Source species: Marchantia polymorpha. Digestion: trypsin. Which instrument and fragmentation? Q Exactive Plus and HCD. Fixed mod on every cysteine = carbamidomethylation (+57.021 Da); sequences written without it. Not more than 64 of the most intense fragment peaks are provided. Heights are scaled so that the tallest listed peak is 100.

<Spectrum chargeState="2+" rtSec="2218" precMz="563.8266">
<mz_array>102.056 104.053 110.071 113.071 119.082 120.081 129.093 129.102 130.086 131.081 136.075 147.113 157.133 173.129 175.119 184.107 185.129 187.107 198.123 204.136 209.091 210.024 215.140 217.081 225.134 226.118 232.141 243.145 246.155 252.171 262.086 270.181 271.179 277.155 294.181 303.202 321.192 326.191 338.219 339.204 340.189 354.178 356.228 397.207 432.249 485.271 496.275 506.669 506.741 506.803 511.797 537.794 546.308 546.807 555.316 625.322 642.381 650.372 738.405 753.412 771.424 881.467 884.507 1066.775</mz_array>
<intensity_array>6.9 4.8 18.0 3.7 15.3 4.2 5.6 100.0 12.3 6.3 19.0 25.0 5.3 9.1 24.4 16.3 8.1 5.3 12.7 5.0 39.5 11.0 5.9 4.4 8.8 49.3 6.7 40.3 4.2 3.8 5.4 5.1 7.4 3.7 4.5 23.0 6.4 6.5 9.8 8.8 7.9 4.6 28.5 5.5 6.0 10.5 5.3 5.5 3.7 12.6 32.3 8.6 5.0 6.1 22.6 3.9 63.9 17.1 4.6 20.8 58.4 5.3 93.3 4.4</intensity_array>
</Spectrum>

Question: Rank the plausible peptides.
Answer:
  NKIEPLEGVK (confident)

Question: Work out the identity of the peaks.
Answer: 102.056 -> immonium E, 129.102 -> y1-H2O, 130.086 -> y1-NH3, 147.113 -> y1, 225.134 -> b2-H2O, 226.118 -> b2-NH3, 243.145 -> b2, 303.202 -> y3, 338.219 -> b3-H2O, 339.204 -> b3-NH3, 340.189 -> int IEP, 356.228 -> b3, 397.207 -> int PLEG, 432.249 -> y4, 485.271 -> b4, 496.275 -> int PLEGV, 506.803 -> y9(2+), 555.316 -> prec-NH3(2+), 642.381 -> y6, 753.412 -> y7-H2O, 771.424 -> y7, 881.467 -> b8, 884.507 -> y8

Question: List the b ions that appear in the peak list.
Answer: b2, b3, b4 and b8.